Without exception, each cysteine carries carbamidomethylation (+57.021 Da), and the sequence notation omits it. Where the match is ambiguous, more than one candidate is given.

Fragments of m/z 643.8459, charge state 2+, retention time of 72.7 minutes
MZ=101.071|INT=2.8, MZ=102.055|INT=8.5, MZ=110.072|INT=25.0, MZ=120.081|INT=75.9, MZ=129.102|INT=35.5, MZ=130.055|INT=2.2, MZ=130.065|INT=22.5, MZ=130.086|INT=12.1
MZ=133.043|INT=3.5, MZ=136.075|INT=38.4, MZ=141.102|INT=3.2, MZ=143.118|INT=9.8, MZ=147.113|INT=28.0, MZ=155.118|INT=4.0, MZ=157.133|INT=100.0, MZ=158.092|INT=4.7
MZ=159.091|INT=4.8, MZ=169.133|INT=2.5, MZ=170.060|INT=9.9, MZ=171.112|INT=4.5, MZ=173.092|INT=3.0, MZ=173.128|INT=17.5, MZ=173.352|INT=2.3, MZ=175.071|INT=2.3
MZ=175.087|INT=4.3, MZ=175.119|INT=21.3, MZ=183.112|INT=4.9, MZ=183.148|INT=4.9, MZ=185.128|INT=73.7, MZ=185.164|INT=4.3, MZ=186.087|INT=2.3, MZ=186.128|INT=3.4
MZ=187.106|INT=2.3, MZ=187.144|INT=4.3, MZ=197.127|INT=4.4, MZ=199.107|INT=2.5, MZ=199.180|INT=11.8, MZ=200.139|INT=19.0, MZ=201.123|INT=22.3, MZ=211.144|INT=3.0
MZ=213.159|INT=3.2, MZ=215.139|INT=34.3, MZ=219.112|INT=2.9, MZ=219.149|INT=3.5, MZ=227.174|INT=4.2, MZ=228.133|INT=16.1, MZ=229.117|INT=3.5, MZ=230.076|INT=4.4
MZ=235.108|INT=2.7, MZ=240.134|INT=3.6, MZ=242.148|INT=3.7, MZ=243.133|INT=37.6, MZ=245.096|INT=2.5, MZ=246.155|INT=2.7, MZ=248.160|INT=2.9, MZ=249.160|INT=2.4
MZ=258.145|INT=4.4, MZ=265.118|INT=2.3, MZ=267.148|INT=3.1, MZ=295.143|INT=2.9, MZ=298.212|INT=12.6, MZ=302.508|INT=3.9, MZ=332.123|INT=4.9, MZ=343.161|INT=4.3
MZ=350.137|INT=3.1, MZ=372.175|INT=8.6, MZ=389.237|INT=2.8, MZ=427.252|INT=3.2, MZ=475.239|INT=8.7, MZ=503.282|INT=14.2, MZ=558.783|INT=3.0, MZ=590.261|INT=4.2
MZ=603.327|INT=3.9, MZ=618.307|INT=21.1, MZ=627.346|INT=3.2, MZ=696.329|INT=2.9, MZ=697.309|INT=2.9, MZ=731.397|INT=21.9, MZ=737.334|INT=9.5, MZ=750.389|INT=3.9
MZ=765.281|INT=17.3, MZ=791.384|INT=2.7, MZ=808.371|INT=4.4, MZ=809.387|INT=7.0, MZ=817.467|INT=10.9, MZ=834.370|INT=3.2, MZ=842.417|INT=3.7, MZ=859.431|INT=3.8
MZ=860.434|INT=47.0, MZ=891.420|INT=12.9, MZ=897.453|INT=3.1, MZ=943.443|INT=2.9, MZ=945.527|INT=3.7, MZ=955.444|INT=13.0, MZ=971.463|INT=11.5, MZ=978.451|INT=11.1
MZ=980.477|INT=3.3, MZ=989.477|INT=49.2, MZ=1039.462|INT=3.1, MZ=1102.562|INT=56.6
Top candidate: AILEELDNLEK (0.99)
Chemical formula: C56H95N13O21 | Theoretical neutral mass: 1285.6765 Da | Mass error: +0.5 ppm | Intensity explained: 44% | Cleavages seen: 8 of 10 | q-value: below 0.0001 | From protein: Phosphoenolpyruvate carboxykinase [GTP] (100115526, A0A7M7G288) | Residues: 711-721 | Species: Nasonia vitripennis | Order not shown by the fragments: A1-I2, L9-E10
Labelled peaks:
a2 157.133
b2 185.128
y9 1102.562
y8 989.477
y7 860.434
y1-H2O 129.102
y1 147.113
y6 731.397
y5 618.307
y4 503.282
b3 298.212
y1-NH3 130.086
y8-H2O 971.463
int. LEE 372.175
E immonium 102.055
y2-H2O 258.145
int. LDN 343.161
y7-H2O 842.417
b4 427.252
y3 389.237
Probable co-eluting peptide: DYHADYPIFAFDYHR, 3+, precursor 643.95. Ions: y1 175.119, y3 475.239, y5 737.334, b6 765.281, y6 808.371, y7 955.444

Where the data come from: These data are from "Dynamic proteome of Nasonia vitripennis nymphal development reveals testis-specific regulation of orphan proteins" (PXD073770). Species of origin: Nasonia vitripennis. The sample was digested using trypsin. The experiment used Q Exactive HF as its mass spectrometer.